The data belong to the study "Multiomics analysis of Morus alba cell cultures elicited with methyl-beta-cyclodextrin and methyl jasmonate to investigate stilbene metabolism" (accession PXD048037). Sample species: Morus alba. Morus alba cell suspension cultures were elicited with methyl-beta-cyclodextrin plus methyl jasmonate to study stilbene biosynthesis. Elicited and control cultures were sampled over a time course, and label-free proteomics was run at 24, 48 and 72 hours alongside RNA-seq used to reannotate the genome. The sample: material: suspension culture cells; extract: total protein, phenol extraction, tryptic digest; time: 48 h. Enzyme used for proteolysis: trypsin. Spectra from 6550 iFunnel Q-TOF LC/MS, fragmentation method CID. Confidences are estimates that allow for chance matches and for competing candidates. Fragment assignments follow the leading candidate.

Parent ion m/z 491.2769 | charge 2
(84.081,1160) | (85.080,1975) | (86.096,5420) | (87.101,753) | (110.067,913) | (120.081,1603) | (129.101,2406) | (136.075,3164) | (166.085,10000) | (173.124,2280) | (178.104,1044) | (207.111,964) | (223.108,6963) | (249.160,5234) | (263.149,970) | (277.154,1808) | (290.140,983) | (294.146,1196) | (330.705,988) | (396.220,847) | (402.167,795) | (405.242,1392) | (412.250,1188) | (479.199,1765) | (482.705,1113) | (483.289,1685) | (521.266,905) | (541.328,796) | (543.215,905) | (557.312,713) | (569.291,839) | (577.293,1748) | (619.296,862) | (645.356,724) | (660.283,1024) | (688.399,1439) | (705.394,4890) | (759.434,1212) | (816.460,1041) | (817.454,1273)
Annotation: y1+ 166.085, y2+ 223.108, y3+ 294.146, y6+ 577.293, y7+ 705.394, b2+ 277.154, b3+ 405.242, b6+ 688.399, b7+ 759.434, b8+ 816.460, a2+ 249.160, internal KPSV 412.250, K-NH3 immonium 84.081, L/I immonium 86.096, F immonium 120.081, Y immonium 136.075, L/I immonium M+1 87.101
Peptide call: YLKPSVAGF 95%
Modifications: none; Error: +6.2 ppm; Matched intensity: 65%; Bond coverage: 5 of 8; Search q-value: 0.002; Measured neutral mass: 980.539 Da; Order not fixed by the main ion series: Y1-L2, P4-V6